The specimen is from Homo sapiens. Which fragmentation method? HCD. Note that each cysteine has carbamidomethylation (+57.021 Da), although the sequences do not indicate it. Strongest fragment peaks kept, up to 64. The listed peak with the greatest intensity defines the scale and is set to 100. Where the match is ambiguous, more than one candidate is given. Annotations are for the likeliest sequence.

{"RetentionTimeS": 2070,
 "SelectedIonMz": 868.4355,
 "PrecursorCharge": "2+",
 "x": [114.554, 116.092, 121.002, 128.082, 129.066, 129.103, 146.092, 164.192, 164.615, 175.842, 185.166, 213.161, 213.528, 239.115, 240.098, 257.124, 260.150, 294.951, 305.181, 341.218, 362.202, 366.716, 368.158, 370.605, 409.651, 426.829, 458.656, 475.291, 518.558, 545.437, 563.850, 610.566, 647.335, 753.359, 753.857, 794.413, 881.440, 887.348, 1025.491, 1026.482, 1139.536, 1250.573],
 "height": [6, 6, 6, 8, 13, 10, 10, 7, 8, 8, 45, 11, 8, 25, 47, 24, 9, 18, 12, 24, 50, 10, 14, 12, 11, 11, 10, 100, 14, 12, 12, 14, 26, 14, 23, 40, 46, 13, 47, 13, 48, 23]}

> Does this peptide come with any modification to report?
No.

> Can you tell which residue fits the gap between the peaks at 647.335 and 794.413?
The gap is 147.078, which matches phenylalanine (F), residue mass 147.068.

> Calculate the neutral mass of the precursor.
1734.856 Da, obtained as 2 × (m/z − 1.00728).

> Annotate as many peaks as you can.
- 129.103: y1-H2O
- 185.166: a2
- 213.161: b2
- 257.124: int QQ
- 305.181: y3
- 341.218: b3
- 362.202: y4
- 475.291: y5
- 647.335: y7
- 753.359: y15-H2O++
- 753.857: y15-NH3++
- 794.413: y8
- 881.440: y9
- 1025.491: y11
- 1139.536: y12
- 1250.573: y13-NH3

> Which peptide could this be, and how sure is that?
{"LVQQQNGSSFGDLGSAK": "99%"}

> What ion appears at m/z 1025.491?
m/z 1025.491 corresponds to y11, i.e. the last 11 residues (GSSFGDLGSAK), charge 1+.